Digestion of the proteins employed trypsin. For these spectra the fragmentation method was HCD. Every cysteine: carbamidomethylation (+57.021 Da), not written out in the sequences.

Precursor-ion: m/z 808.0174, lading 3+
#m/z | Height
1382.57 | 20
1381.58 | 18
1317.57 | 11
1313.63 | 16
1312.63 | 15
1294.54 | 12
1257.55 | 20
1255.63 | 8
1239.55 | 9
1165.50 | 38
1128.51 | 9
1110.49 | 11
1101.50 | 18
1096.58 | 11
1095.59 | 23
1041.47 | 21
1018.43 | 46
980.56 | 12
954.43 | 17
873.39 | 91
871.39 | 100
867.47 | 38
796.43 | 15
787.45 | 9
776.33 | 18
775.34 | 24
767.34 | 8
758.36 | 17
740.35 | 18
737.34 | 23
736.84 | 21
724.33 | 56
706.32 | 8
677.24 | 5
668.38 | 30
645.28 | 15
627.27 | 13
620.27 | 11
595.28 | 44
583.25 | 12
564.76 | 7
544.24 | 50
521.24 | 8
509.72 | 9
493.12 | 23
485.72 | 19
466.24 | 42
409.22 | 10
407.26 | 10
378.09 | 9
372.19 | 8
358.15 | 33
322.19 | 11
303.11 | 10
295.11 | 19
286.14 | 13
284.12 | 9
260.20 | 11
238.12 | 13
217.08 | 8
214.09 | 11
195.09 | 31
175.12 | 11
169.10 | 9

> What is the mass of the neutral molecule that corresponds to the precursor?
By the relation M = (m/z − 1.00728) × 3, M is 2421.030 Da.

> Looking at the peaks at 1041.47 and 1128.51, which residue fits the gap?
They sit 87.04 apart, and that matches serine (S) (residue mass 87.03).

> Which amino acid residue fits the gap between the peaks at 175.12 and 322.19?
Subtraction gives 147.07, which matches the residue mass of phenylalanine (F) (147.07).

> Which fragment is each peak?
{"y7": 871.39, "b7": 873.39, "y6": 724.33, "y8": 1018.43, "y5": 595.28, "y4": 466.24, "y9": 1165.50, "b3": 358.15, "b2": 195.09, "y13 2+": 775.34, "b9": 1041.47, "b11": 1257.55, "b8 2+": 485.72, "FM[Oxidation] internal": 295.11, "y9-CH4SO": 1101.50, "b6-H2O": 740.35, "b13 2+": 776.33, "y11": 1381.58, "b6": 758.36, "y8-CH4SO": 954.43, "b5": 645.28, "b5-H2O": 627.27, "y10": 1294.54, "y9 2+": 583.25, "b11-H2O 2+": 620.27, "y1": 175.12, "y2": 322.19, "y11-CH4SO": 1317.57, "b10-H2O": 1110.49, "y3": 409.22, "b10": 1128.51, "DPA internal": 284.12, "PA internal": 169.10, "y8 2+": 509.72, "b11-H2O": 1239.55, "y6-H2O": 706.32, "SE internal": 217.08, "b9 2+": 521.24, "b10 2+": 564.76}

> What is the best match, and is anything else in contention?
GHYWTIDPASEFM[Oxidation]FEEGSFR
Confidence: 99%
Could also be: nothing close

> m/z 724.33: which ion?
You are looking at y6 at m/z 724.33, which corresponds to the last 6 residues (EEGSFR), charge 1+.

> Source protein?
Forkhead box protein F1 (FOXF1, Q12946), residues 119 to 138 (other genes whose proteins hold it: 1).

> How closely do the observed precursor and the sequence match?
Theoretical m/z 808.0197; mass error -2.8 ppm.